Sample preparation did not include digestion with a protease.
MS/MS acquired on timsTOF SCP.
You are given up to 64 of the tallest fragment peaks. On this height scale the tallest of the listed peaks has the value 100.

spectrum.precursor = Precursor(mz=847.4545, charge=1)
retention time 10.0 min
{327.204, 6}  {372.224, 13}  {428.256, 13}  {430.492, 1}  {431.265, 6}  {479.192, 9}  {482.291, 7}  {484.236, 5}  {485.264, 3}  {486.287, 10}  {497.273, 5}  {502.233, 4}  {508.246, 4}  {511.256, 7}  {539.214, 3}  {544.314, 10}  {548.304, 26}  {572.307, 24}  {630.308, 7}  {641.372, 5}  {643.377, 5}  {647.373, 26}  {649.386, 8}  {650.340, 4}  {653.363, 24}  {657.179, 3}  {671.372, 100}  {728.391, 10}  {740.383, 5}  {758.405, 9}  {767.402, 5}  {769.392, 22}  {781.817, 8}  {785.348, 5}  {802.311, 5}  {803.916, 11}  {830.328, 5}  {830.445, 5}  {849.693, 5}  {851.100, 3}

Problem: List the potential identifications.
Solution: AEVKGSVSA 0.99

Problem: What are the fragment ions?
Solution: 548.30 = y6+, 647.37 = y7+, 572.31 = b6+, 671.37 = b7+, 758.41 = b8+, 653.36 = b7-H2O+, 544.31 = a6+, 643.38 = a7+, 372.22 = internal-VKGS